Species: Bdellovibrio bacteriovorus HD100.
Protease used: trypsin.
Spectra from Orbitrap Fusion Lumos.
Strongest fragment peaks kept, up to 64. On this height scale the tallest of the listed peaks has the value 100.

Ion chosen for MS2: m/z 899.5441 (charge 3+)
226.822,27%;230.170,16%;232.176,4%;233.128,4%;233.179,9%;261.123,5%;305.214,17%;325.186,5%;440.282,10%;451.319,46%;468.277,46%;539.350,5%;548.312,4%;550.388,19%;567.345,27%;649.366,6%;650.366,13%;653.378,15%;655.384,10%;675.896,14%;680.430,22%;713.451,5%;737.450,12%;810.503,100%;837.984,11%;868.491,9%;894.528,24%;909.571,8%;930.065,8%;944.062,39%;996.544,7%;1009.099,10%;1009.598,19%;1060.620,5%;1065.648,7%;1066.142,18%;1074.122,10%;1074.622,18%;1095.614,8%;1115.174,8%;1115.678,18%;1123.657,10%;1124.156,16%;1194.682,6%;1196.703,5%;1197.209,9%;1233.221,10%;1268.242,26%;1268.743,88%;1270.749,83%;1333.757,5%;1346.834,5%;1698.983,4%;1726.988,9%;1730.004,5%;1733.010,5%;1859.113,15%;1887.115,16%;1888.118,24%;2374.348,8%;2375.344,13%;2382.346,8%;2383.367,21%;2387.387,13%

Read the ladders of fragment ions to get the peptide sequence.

Precursor (3+) at m/z 899.5441: neutral mass 2695.610 Da.

y series read C-terminus first; origin at water plus a proton (19.018):
y1 451.319: +432.301 = K(+304.21)
y2 550.388: +99.069 = V
y3 713.451: +163.063 = Y
y4 810.503: +97.052 = P
y5 909.571: +99.068 = V
y 1346.834: +437.263 = an open gap
MH+ - last y ion: 1349.78 = an open gap

b series, N-terminal end first, starting from the mass of a proton (1.007):
b1 468.277: +467.270 = Y with the terminal +304.21
b2 567.345: +99.068 = V
b3 680.430: +113.085 = L/I
b4 737.450: +57.020 = G
b5 868.491: +131.041 = M
b6 996.544: +128.053 = Q
b7 1095.614: +99.070 = V
b8 1194.682: +99.068 = V
b 1887.115: +692.433 = an open gap

b 1194.682 plus y 1346.834 differs from the neutral mass plus two protons by 156.11 = R

These steps get as far as (tmtpro)-YVLGMQVVR[437.263 Da]VPYVK(tmtpro), leaving the gaps open. L is written for L/I.

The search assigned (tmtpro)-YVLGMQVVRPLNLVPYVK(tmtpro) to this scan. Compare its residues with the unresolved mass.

Gap 437.263 -> PLNL (437.264)
Whole peptide: calculated 2695.611 Da, measured 2695.610.

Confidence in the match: 99%
Ions assigned: 451.319 (y1) | 550.388 (y2) | 713.451 (y3) | 810.503 (y4) | 909.571 (y5) | 1346.834 (y9) | 1009.099 (y15²⁺) | 1065.648 (y16²⁺) | 1115.174 (y17²⁺) | 468.277 (b1) | 567.345 (b2) | 680.430 (b3) | 737.450 (b4) | 868.491 (b5) | 996.544 (b6) | 1095.614 (b7) | 1194.682 (b8) | 675.896 (b9²⁺) | 837.984 (b12²⁺) | 894.528 (b13²⁺) | 1887.115 (b14) | 944.062 (b14²⁺) | 1074.122 (b16²⁺) | 1123.657 (b17²⁺) | 1333.757 (b9-NH3) | 440.282 (a1) | 539.350 (a2) | 1859.113 (a14) | 233.128 (internal PY-CO) | 261.123 (internal PY) | 325.186 (internal PLN) | 305.214 (intact tag) | 1009.598 (y15²⁺ 13C) | 1074.622 (b16²⁺ 13C) | 1115.678 (y17²⁺ 13C) | 1124.156 (b17²⁺ 13C) | 1888.118 (b14 13C)